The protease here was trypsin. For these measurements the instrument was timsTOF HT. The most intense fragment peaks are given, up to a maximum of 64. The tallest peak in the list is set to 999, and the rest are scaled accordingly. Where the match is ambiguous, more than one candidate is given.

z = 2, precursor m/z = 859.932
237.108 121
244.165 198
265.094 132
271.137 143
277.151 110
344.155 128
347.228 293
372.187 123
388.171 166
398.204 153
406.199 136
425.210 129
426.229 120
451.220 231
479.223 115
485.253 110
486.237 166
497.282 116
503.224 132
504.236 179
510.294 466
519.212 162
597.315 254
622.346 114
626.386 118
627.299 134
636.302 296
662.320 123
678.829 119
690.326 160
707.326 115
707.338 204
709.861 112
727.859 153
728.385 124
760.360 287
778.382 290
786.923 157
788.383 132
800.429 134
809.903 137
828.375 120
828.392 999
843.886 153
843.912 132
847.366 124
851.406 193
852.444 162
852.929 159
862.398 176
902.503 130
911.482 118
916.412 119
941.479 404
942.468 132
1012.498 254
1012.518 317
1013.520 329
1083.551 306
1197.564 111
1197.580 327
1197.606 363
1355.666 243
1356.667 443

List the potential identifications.
TYVSANAAIC[Carbamidomethyl]ASYLSK, probability 0.99

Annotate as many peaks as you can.
- y3, 347.228
- y4, 510.294
- y7, 828.392
- y8, 941.479
- y9, 1012.518
- y10, 1083.551
- y11, 1197.606
- y13, 1355.666
- b4, 451.220
- b6, 636.302
- b7, 707.338
- b8, 778.382
- b8-H2O, 760.360
- parent-NH3^2+, 851.406
- int SANA, 344.155
- int VSAN, 372.187
- y9 isotope, 1013.520

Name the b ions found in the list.
b4, b6, b7 and b8.